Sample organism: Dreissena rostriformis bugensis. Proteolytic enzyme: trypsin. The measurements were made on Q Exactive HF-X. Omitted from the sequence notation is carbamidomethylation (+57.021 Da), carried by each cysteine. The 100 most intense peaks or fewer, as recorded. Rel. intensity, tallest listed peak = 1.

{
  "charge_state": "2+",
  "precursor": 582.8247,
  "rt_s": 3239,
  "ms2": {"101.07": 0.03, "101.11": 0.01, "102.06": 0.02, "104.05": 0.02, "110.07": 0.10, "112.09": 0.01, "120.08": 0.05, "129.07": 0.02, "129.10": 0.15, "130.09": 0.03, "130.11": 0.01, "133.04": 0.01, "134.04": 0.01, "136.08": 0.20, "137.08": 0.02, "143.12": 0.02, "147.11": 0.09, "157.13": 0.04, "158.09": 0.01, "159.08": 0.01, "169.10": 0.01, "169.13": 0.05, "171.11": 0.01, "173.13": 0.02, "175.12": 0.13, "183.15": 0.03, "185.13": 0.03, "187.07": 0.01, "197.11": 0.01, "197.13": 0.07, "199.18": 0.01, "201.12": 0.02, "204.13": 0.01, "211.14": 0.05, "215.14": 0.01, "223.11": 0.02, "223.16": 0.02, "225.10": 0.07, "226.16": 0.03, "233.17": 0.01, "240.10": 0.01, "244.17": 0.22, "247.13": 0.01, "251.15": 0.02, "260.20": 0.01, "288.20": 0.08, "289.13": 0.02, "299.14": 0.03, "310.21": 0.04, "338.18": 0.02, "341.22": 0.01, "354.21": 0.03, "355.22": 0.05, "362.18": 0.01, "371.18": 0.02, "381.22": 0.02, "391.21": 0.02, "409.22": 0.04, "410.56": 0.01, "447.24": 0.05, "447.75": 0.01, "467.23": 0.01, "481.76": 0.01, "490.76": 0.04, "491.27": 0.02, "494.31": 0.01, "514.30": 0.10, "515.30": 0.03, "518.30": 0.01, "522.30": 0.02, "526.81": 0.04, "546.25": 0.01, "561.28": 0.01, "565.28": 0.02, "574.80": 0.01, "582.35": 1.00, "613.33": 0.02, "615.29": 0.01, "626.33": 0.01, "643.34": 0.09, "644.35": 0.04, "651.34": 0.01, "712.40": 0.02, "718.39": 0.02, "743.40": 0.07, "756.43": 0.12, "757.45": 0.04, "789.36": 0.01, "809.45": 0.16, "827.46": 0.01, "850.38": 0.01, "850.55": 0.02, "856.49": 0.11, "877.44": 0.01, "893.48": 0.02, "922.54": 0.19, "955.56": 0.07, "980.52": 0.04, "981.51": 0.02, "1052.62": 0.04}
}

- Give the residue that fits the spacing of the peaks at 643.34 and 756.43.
  The gap equals 113.09 and corresponds to leucine or isoleucine (L/I), which has a residue mass of 113.08.

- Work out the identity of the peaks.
  - 244.17: a(3)
- 175.12: y(1)
- 756.43: y(6)
- 110.07: immonium H
- 514.30: y(4)
- 643.34: y(5)
- 288.20: y(2)
- 447.24: y(7)²⁺
- 157.13: a(2)
- 980.52: y(8)
- 644.35: y(5)+i
- 490.76: y(8)²⁺
- 409.22: b(4)
- 515.30: y(4)+i
- 185.13: b(2)
- 102.06: immonium E
- 522.30: b(5)
- 981.51: y(8)+i
- 391.21: b(4)-H2O
- 381.22: a(4)
- 893.48: y(7)
- 338.18: int LSH
- 491.27: y(8)²⁺+i
- 158.09: y(1)-NH3
- 467.23: int SHIE
- 447.75: y(7)²⁺+i
- 651.34: b(6)
- 481.76: y(8)-H2O²⁺
- 112.09: immonium R-NH3
- 877.44: b(8)
- 494.31: a(5)

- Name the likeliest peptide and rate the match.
  ALSHIEPEIR 0.99

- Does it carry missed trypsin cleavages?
  Zero missed sites.

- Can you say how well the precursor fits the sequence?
  m/z calculated: 582.8222. Resulting error: +4.3 ppm.

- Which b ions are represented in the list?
  b2, b4, b5, b6 and b8.